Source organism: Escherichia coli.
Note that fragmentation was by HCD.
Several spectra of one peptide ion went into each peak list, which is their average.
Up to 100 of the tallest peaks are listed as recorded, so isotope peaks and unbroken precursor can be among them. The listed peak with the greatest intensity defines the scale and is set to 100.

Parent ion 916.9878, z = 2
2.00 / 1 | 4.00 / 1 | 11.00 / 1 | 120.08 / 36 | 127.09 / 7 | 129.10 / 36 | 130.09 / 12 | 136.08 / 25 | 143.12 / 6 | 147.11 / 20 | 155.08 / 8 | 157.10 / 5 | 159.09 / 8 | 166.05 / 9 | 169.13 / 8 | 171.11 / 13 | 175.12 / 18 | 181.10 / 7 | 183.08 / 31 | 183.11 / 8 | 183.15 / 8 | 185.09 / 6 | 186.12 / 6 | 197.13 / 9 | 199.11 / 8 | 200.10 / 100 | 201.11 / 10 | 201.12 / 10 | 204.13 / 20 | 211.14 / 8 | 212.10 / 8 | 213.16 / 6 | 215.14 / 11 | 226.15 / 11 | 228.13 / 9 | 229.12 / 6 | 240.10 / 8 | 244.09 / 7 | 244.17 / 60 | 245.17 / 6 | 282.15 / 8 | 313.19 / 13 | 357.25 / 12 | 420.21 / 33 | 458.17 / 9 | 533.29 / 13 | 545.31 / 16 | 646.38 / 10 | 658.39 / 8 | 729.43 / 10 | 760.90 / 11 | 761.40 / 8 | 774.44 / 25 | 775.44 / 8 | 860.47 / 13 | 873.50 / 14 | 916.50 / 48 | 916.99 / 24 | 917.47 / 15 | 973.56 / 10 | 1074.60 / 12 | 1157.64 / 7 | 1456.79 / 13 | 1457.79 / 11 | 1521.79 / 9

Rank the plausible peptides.
AQLPTTM[Oxidation]TLMALGMLPK
Certainty: firm, 99%

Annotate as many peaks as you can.
147.11 is y(1), 244.17 is y(2), 357.25 is y(3), 545.31 is y(5), 658.39 is y(6), 729.43 is y(7), 860.47 is y(8), 973.56 is y(9), 1074.60 is y(10), 760.90 is y(14)++, 200.10 is b(2), 313.19 is b(3), 129.10 is y(1)-H2O, 130.09 is y(1)-NH3, 226.15 is y(2)-H2O, 1157.64 is y(11)-CH4SO, 1456.79 is y(14)-CH4SO, 183.08 is b(2)-NH3, 916.99 is p++, 143.12 is int LG-CO, 171.11 is int LG, 181.10 is int PT-H2O, 183.15 is int LP-CO, 197.13 is int TL-H2O, 199.11 is int PT, 211.14 is int LP, 215.14 is int TL, 201.11 is b(2) 13C, 245.17 is y(2) 13C, 761.40 is y(14)++ 13C, 1457.79 is y(14)-CH4SO 13C

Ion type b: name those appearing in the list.
b2 and b3.

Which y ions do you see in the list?
y1, y2, y3, y5, y6, y7, y8, y9, y10 and y14.

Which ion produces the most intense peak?
At m/z 200.10: b(2), corresponding to the first 2 residues (AQ), charge 1+.

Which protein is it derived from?
Acetolactate synthase isozyme 1 large subunit (ilvB, P08142), residues 236 to 252.